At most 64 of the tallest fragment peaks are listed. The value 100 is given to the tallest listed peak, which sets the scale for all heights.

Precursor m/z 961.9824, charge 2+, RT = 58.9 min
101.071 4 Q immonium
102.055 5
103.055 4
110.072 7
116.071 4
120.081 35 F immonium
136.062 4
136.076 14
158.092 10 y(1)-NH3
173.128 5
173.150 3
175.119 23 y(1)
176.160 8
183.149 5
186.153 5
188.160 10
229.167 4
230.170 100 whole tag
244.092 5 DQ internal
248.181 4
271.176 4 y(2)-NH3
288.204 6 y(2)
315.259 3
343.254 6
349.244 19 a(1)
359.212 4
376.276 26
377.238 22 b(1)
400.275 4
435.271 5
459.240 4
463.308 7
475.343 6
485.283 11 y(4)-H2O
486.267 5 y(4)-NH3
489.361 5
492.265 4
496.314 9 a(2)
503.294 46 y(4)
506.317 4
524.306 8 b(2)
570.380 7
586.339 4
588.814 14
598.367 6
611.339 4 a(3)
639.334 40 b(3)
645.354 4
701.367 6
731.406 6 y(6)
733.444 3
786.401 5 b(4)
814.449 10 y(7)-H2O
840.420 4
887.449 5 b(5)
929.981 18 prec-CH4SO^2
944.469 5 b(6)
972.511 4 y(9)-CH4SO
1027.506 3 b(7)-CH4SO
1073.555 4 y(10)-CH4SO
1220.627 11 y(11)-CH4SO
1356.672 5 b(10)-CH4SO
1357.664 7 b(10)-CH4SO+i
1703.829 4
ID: [+229.1629]-FFDFTGM[+15.9949]TLDQSLR [firm]
Mods: a TMT 6/10/11-plex tag on the N-terminus and oxidation on M7
Molecular formula: C84[13C]4H132N19[15N]O26S
Mass error: +2.9 ppm
Backbone bonds with an ion: 10 of 13
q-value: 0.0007
From protein: PH and SEC7 domain-containing protein 3 (Psd3, Q2PFD7)
Position in protein: 613-626
Taxon: Mus musculus
Observed mass: 1921.950 Da

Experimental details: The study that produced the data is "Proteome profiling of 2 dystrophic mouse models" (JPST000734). Sample origin: Mus musculus. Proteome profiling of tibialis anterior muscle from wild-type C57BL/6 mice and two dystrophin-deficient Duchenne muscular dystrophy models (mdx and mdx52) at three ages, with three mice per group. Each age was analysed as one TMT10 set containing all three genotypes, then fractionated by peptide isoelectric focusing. Sample conditions: strain: C57BL/6 background; material: tibialis anterior muscle; health: mixed: healthy and Duchenne muscular dystrophy models; time: 16 weeks of age; multiplexed genotypes: wild type, mdx, mdx52 (3 mice each); fraction: IEF fraction 16. Digestion of the proteins employed trypsin. Instrument: Q Exactive (fragmentation by HCD).